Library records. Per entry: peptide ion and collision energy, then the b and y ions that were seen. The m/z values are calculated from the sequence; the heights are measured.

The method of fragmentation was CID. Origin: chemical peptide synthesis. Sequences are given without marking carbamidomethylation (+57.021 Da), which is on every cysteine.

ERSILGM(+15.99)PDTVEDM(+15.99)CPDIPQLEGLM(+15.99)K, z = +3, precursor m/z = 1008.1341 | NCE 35
[931.492 100] <y8>
[989.913 80] <b17(2+)>
[932.400 49] <b16(2+)>
[1046.455 44] <b18(2+)>
[1110.497 43] <y19(2+)>
[1256.656 39] <y11>
[803.408 25] <b7>
[1215.604 13] <b11>
[1280.074 12] <b22(2+)>
[599.351 11] <b5>
[1044.576 11] <y9>
[1212.526 11] <y21(2+)>
[782.364 9] <y13(2+)>
[883.873 9] <b15(2+)>
[904.399 9] <y15(2+)>
[1269.068 9] <y22(2+)>
[1344.646 9] <b12>
[1365.127 9] <b24(2+)>
[628.831 8] <y11(2+)>
[953.933 8] <y16(2+)>
[1159.603 8] <y10>
[1184.015 8] <y20(2+)>
[730.340 7] <b13(2+)>
[1094.982 7] <b19(2+)>
[1438.645 7] <b25(2+)>
[464.254 5] <y4>
[706.380 5] <y6>
[708.847 5] <y12(2+)>
[900.461 5] <b8>
[1015.488 5] <b9>
[1308.585 5] <b23(2+)>
[1459.673 5] <b13>
[466.250 4] <y8(2+)>
[593.296 4] <y5>
[656.373 4] <b6>
[672.827 4] <b12(2+)>
[834.439 4] <y7>
[839.878 4] <y14(2+)>
[1061.971 4] <y18(2+)>
[1116.535 4] <b10>
[1159.011 4] <b20(2+)>
[1369.126 4] <y24(2+)>
[1416.686 4] <y12>
[1606.709 4] <b14>
[486.267 3] <b4>
[1325.610 3] <y23(2+)>
[1563.722 3] <y13>
[1766.739 3] <b15>
[1807.791 3] <y15>
[522.792 1] <y9(2+)>

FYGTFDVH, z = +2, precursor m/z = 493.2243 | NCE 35
[675.310 100] <y6>
[311.139 33] <b2>
[517.241 9] <y4>
[255.145 8] <y2>
[469.208 5] <b4>
[618.288 5] <y5>
[731.304 5] <b6>
[838.373 5] <y7>
[368.160 4] <b3>
[156.077 2] <y1>
[370.172 2] <y3>
[419.690 2] <y7(2+)>

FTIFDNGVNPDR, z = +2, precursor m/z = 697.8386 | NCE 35
[501.242 100] <y4>
[1033.470 99] <y9>
[387.199 86] <y3>
[886.401 65] <y8>
[573.781 59] <y10(2+)>
[771.374 46] <y7>
[1008.479 42] <b9>
[657.331 36] <y6>
[624.303 31] <b5>
[1146.554 30] <y10>
[894.436 23] <b8>
[600.310 14] <y5>
[509.276 10] <b4>
[1220.558 10] <b11>
[362.207 9] <b3>
[738.346 7] <b6>
[249.123 5] <b2>
[517.239 4] <y9(2+)>
[795.367 3] <b7>
[290.146 2] <y2>
[1105.531 2] <b10>
[1247.601 2] <y11>

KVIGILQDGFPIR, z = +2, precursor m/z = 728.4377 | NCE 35
[589.346 100] <y5>
[945.515 94] <y8>
[1115.621 67] <y10>
[1228.705 63] <y11>
[867.530 62] <b8>
[832.431 55] <y7>
[704.373 34] <y6>
[385.256 31] <y3>
[511.360 31] <b5>
[624.444 26] <b6>
[1071.620 26] <b10>
[1327.773 19] <y12>
[614.856 15] <y11(2+)>
[1058.599 15] <y9>
[1281.757 11] <b12>
[752.503 10] <b7>
[341.255 9] <b3>
[532.324 9] <y4>
[664.390 8] <y12(2+)>
[398.276 6] <b4>
[924.551 6] <b9>
[558.314 3] <y10(2+)>
[584.840 3] <b11(2+)>
[228.171 2] <b2>
[641.382 2] <b12(2+)>
[1168.672 2] <b11>

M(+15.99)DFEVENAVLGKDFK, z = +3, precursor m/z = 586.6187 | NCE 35
[748.393 100] <y13(2+)>
[674.859 24] <y12(2+)>
[732.837 17] <b13(2+)>
[539.181 15] <b4>
[560.803 12] <y10(2+)>
[294.181 11] <y2>
[263.070 7] <b2>
[610.338 7] <y11(2+)>
[496.282 4] <y9(2+)>
[767.292 4] <b6>
[410.138 3] <b3>
[707.409 3] <y6>
[537.303 2] <y4>
[594.325 2] <y5>
[638.249 2] <b5>
[805.907 2] <y14(2+)>
[806.477 2] <y7>
[952.372 1] <b8>

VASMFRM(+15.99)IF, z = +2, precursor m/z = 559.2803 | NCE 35
[476.741 100] <b8(2+)>
[947.448 42] <y7>
[952.474 32] <b8>
[420.199 26] <b7(2+)>
[474.228 26] <y7(2+)>
[536.254 26] <b5>
[729.375 26] <y5>
[839.390 21] <b7>
[582.307 16] <y4>
[509.746 11] <y8(2+)>
[860.416 11] <y6>
[258.145 5] <b3>
[426.206 5] <y3>

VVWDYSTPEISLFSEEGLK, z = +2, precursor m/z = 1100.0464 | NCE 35
[1348.699 100] <y12>
[1009.520 26] <y9>
[1000.978 23] <y17(2+)>
[1536.779 19] <y14>
[1449.747 16] <y13>
[1537.757 14] <b13>
[851.393 12] <b7>
[663.314 11] <b5>
[809.404 9] <y7>
[662.336 8] <y6>
[1190.573 8] <b10>
[922.488 5] <y8>
[1122.604 5] <y10>
[1699.843 4] <y15>
[500.250 3] <b4>
[750.346 3] <b6>
[446.261 2] <y4>
[1077.489 2] <b9>
[1277.605 2] <b11>
[1390.689 2] <b12>
[1814.870 2] <y16>
[1251.647 1] <y11>

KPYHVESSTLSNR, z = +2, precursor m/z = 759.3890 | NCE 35
[1129.560 100] <y10>
[695.341 98] <y12(2+)>
[893.432 90] <y8>
[992.501 77] <y9>
[565.283 50] <y10(2+)>
[1292.623 32] <y11>
[625.346 30] <b5>
[526.277 18] <b4>
[646.815 18] <y11(2+)>
[677.358 15] <y6>
[764.390 15] <y7>
[1389.676 10] <y12>
[376.194 8] <y3>
[590.326 8] <y5>
[672.333 8] <b12(2+)>
[841.420 8] <b7>
[226.155 5] <b2>
[389.218 5] <b3>
[1142.584 5] <b10>
[289.162 2] <y2>
[489.278 2] <y4>
[515.254 2] <b9(2+)>
[928.452 2] <b8>

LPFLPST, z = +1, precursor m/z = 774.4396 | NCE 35
[358.213 100] <b3>
[471.297 100] <b4>
[304.150 26] <y3>
[417.234 14] <y4>
[655.381 11] <b6>
[661.356 11] <y6>
[568.349 9] <b5>
[564.303 1] <y5>

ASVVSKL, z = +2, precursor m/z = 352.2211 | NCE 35
[446.297 100] <y4>
[545.366 80] <y5>
[273.186 34] <y5(2+)>
[159.076 28] <b2>
[572.340 28] <b6>
[258.145 15] <b3>
[347.229 15] <y3>
[132.102 14] <y1>
[286.674 12] <b6(2+)>
[316.703 6] <y6(2+)>
[357.213 6] <b4>
[444.245 6] <b5>
[632.398 6] <y6>
[260.197 5] <y2>

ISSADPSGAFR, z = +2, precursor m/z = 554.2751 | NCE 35
[634.331 100] <y6>
[907.427 44] <y9>
[474.219 42] <b5>
[749.358 37] <y7>
[537.278 15] <y5>
[454.217 12] <y9(2+)>
[820.395 12] <y8>
[317.669 11] <y6(2+)>
[994.459 10] <y10>
[201.123 9] <b2>
[497.733 8] <y10(2+)>
[322.187 6] <y2>
[450.246 4] <y4>
[359.193 3] <b4>
[375.182 3] <y7(2+)>
[786.363 3] <b9>
[175.119 2] <y1>
[393.224 2] <y3>
[658.304 2] <b7>
[715.326 1] <b8>
[933.431 1] <b10>

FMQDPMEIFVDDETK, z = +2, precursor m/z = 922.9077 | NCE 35
[1323.614 100] <y11>
[853.394 66] <y7>
[1438.641 38] <y12>
[992.422 32] <b8>
[783.853 28] <y13(2+)>
[966.478 27] <y8>
[607.257 24] <y5>
[522.202 22] <b4>
[879.338 20] <b7>
[706.325 18] <y6>
[1238.558 14] <b10>
[1095.520 10] <y9>
[1139.490 10] <b9>
[492.230 8] <y4>
[849.373 8] <y14(2+)>
[1566.699 7] <y13>
[662.310 6] <y11(2+)>
[750.295 6] <b6>
[407.175 5] <b3>
[1226.561 5] <y10>
[1353.585 5] <b11>
[279.116 3] <b2>
[1468.612 3] <b12>
[1597.655 3] <b13>
[377.203 2] <y3>
[719.824 2] <y12(2+)>
[1698.703 2] <b14>
[619.254 1] <b5>

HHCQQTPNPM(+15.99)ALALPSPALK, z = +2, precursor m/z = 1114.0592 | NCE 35
[1615.747 100] <b14>
[1045.530 95] <y19(2+)>
[612.372 89] <y6>
[1435.798 68] <y14>
[725.456 37] <y7>
[1041.006 37] <b19(2+)>
[1224.702 32] <y12>
[1502.663 32] <b13>
[1952.993 32] <y18>
[792.321 26] <b6>
[1003.416 26] <b8>
[428.287 21] <y4>
[796.493 21] <y8>
[1536.845 21] <y15>
[691.273 16] <b5>
[909.577 16] <y9>
[977.000 16] <y18(2+)>
[1431.626 16] <b12>
[808.377 11] <b14(2+)>
[980.614 11] <y10>
[984.464 11] <b18(2+)>
[751.835 5] <b13(2+)>